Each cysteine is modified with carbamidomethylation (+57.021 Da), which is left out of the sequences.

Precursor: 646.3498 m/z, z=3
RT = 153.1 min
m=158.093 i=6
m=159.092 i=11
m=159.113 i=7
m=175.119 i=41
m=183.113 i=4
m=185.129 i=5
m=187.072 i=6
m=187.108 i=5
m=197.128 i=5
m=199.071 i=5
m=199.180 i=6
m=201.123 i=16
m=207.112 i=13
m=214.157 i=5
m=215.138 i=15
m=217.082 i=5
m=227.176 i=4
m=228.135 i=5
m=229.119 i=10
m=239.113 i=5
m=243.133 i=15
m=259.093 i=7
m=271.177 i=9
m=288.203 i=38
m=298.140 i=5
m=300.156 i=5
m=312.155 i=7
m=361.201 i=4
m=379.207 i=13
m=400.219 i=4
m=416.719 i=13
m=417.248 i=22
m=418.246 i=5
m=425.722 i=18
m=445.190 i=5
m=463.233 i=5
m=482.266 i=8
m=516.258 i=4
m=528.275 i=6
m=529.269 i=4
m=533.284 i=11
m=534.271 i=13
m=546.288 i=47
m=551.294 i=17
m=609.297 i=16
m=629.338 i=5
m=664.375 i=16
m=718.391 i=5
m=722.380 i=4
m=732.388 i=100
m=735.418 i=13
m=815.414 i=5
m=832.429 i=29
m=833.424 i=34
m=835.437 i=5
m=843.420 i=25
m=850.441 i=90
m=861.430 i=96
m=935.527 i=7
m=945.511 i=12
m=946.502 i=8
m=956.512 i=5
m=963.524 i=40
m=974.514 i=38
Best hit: QLHTALADILESVEELR, almost certain
Modified residues: none | Formula: C84H141N23O29 | Theoretical neutral mass: 1936.0266 Da | Precursor mass error: +0.5 ppm | Matched intensity: 87% | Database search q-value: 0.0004 | Protein: Oligoribonuclease (orn, Q1LK75) | Order not shown by the fragments: Q1-H3, T4-A5, S12-V13
Peaks accounted for: 158.093 is y1-NH3; 159.113 is SV-CO internal; 175.119 is y1; 185.129 is AL internal; 187.072 is AD internal; 187.108 is SV internal; 199.071 is ES-H2O internal; 199.180 is IL-CO internal; 201.123 is DI-CO internal; 214.157 is a2; 215.138 is LE-CO internal; 217.082 is ES internal; 227.176 is IL internal; 229.119 is DI internal; 239.113 is HT internal; 243.133 is LE internal; 259.093 is EE internal; 271.177 is y2-NH3; 288.203 is y2; 300.156 is LAD internal; 361.201 is b3-H2O; 379.207 is b3; 400.219 is y3-NH3; 416.719 is b8-H2O 2+; 417.248 is y3; 425.722 is b8 2+; 445.190 is ESVE internal; 463.233 is b4-NH3; 482.266 is b9 2+; 528.275 is y4-H2O; 533.284 is b5-H2O; 534.271 is b5-NH3; 546.288 is y4; 551.294 is b5; 664.375 is b6; 718.391 is b7-NH3; 732.388 is y6; 735.418 is b7; 832.429 is b8-H2O; 843.420 is y7-H2O; 850.441 is b8; 861.430 is y7; 935.527 is a9; 945.511 is b9-H2O; 946.502 is b9-NH3; 956.512 is y8-H2O; 963.524 is b9; 974.514 is y8

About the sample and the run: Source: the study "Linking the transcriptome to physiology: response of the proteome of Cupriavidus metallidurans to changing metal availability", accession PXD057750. organism=Cupriavidus metallidurans CH34. Recorded for this sample: medium: Tris-buffered mineral salt medium with sodium gluconate. The protease here was trypsin. Setup: Orbitrap Exploris 480, HCD.